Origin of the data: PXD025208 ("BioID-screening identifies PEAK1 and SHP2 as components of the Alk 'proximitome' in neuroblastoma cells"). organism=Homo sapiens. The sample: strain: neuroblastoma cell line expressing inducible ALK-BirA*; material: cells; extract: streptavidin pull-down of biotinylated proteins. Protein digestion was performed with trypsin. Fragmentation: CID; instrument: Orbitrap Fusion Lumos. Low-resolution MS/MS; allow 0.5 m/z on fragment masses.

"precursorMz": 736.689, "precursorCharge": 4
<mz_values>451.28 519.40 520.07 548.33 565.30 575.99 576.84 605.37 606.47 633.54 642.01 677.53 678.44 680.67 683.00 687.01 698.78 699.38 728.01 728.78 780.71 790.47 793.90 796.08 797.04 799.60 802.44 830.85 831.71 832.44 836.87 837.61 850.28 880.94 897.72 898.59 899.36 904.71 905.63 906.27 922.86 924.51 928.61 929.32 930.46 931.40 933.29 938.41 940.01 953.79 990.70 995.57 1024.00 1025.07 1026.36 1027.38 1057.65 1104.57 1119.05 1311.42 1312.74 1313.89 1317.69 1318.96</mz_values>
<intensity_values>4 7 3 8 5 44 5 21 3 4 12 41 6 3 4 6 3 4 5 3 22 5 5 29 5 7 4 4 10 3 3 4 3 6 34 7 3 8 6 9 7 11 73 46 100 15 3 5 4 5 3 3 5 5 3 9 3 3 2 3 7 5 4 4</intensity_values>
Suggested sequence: (tmtpro)-MEGDLK(tmtpro)APEVDIK(tmtpro)GPK(tmtpro) (99%)
Modifications: a TMTpro tag on the N-terminus, a TMTpro tag on K6, a TMTpro tag on K13 and a TMTpro tag on K16
Formula: C107[13C]28H227N23[15N]8O37S
Monoisotopic mass: 2942.7257 Da
Share of listed intensity explained: 35%
Backbone bonds with an ion: 9 of 15
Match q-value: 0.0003
Protein match: Neuroblast differentiation-associated protein AHNAK (AHNAK, Q09666)
Taxon: Homo sapiens
Measured neutral mass: 2942.727 Da
Residues whose order the peaks leave open: M1-E2, G3-L5, P8-E9, V10-D11, I12-K13
Fragment annotation: 451.28: y1 +K(tmtpro), 548.33: y2 +P, 605.37: y3 +G, 575.99: y5++ +IK(tmtpro), 796.08: y9++, 831.71: y10++ +A, 565.30: b2 +(tmtpro)-ME, 850.28: b5 +GDL, 642.01: b6++ +K(tmtpro), 677.53: b7++ +A, 790.47: b9++ +PE, 897.72: b11++ +VD, 780.71: b13+++ +IK(tmtpro), 832.44: b5-H2O, 606.47: y3 M+1